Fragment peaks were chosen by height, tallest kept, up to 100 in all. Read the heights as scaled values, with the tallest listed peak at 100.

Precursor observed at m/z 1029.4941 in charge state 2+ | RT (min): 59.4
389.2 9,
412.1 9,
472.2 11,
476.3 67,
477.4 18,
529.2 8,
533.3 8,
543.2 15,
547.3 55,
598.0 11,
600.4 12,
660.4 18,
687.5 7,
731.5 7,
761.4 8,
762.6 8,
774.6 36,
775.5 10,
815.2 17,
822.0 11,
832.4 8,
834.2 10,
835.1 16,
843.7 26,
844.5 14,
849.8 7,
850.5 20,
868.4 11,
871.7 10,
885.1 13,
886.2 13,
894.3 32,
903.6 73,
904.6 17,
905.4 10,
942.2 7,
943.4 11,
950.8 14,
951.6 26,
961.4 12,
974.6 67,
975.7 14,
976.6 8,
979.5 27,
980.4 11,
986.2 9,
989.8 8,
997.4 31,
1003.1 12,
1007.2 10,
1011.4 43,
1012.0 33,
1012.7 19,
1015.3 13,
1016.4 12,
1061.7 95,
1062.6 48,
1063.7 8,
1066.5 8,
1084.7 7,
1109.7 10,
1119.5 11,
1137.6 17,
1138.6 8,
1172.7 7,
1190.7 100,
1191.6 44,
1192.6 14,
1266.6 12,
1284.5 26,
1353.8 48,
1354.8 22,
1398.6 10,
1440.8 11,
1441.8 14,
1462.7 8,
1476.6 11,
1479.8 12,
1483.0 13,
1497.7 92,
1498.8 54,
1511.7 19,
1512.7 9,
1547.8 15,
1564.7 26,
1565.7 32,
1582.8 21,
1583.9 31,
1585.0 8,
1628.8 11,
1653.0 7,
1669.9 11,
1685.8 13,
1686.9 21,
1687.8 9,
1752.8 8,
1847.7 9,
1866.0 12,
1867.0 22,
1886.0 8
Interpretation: ASITGMGSYESAENLASTIR [99%]
Precursor mass error: +0.1 ppm | Intensity explained: 71% | Protein match: Multifunctional fusion protein (secD, A0A1M6EX27) | Residues: 236-255 | Species: Butyrivibrio fibrisolvens | Neutral mass: 2056.974 Da
Identified fragments: y3 389.2; y4 476.3; y5 547.3; y6 660.4; y7 774.6; y8 903.6; y9 974.6; y10 1061.7; y11 1190.7; y12 1353.8; y13 1440.8; y14 1497.7; y15 1628.8; y15 2+ 815.2; y16 1685.8; y16 2+ 843.7; y17 2+ 894.3; y18 2+ 950.8; b9 868.4; b10 997.4; b11 1084.7; b13 1284.5; b14 1398.6; b15 1511.7; b16 1582.8; b17 1669.9; y11-H2O 1172.7; y14-H2O 1479.8; b5-H2O 412.1; b7-H2O 600.4; b8-H2O 687.5; b9-H2O 850.5; b10-H2O 979.5; b11-H2O 1066.5; b12-H2O 1137.6; b13-H2O 1266.6; b16-H2O 1564.7; b16-NH3 1565.7; b17-NH3 1653.0; b18-H2O 1752.8; b19-H2O 1866.0; b19-NH3 1867.0; a6 533.3; y4 M+1 477.4; y7 M+1 775.5; y8 M+1 904.6; y9 M+1 975.7; b10-H2O M+1 980.4; y10 M+1 1062.6; b12-H2O M+1 1138.6; y11 M+1 1191.6; y12 M+1 1354.8; y14 M+1 1498.8; b15 M+1 1512.7

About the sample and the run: enzyme=trypsin. Precursor fragmentation: CID. MS2 resolution: low (0.5 m/z tolerance).